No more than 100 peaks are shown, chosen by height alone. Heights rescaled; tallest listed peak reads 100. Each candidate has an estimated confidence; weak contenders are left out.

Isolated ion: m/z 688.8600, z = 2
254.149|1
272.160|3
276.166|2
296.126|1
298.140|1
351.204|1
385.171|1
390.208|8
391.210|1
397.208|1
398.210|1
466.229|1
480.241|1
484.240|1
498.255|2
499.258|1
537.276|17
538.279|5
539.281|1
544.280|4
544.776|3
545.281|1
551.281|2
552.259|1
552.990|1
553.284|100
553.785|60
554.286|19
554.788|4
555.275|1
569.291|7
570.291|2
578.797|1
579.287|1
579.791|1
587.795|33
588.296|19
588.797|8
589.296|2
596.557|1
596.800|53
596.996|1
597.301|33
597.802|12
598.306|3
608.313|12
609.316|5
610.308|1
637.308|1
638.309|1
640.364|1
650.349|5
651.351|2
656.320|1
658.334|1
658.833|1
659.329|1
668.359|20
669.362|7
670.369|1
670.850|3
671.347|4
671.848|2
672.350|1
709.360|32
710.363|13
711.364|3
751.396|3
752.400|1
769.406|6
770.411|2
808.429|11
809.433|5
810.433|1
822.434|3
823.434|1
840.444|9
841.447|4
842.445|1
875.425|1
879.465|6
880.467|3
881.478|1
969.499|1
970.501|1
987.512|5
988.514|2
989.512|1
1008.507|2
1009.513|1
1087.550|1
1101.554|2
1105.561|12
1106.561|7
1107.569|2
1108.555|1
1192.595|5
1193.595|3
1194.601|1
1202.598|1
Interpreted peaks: 254.15: b3-H2O; 272.16: b3; 276.17: y2; 298.14: PEA internal; 351.20: b4-H2O; 385.17: SPEA internal; 390.21: y3; 391.21: y3 M+1; 397.21: PEAV internal; 398.21: PEAV internal M+1; 480.24: b5-H2O; 498.26: b5; 499.26: b5 M+1; 537.28: y4; 538.28: y4 M+1; 539.28: y4 M+2; 544.28: y10-H2O++; 551.28: b6-H2O; 553.28: y10++; 553.79: y10++ M+1; 554.29: y10++ M+2; 554.79: y10++ M+3; 569.29: b6; 570.29: b6 M+1; 587.80: y11-H2O++; 588.30: y11-H2O++ M+1; 588.80: y11-H2O++ M+2; 589.30: y11-H2O++ M+3; 596.80: y11++; 597.30: y11++ M+1; 597.80: y11++ M+2; 598.31: y11++ M+3; 608.31: y5; 609.32: y5 M+1; 640.36: a7; 650.35: b7-H2O; 651.35: b7-H2O M+1; 668.36: b7; 669.36: b7 M+1; 670.37: b7 M+2; 709.36: y6; 710.36: y6 M+1; 711.36: y6 M+2; 751.40: b8-H2O; 752.40: b8-H2O M+1; 769.41: b8; 770.41: b8 M+1; 808.43: y7; 809.43: y7 M+1; 810.43: y7 M+2; 822.43: b9-H2O; 823.43: b9-H2O M+1; 840.44: b9; 841.45: b9 M+1; 842.45: b9 M+2; 879.47: y8; 880.47: y8 M+1; 881.48: y8 M+2; 969.50: b10-H2O; 970.50: b10-H2O M+1; 987.51: b10; 988.51: b10 M+1; 989.51: b10 M+2; 1008.51: y9; 1009.51: y9 M+1; 1087.55: y10-H2O; 1101.55: b11; 1105.56: y10; 1106.56: y10 M+1; 1107.57: y10 M+2; 1192.60: y11; 1193.60: y11 M+1; 1194.60: y11 M+2; 1202.60: b12
Peptide call: ALSPEAVTAFNTR
Match confidence: near certain, 99%
Mods: none | Calculated mass: 1375.7096 Da | Intensity explained: 95% | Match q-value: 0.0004 | Residues whose order the peaks leave open: A1-L2

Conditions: Peptides were generated by digestion with trypsin. Fragment spectra were generated by CID and measured on LTQ Orbitrap Velos.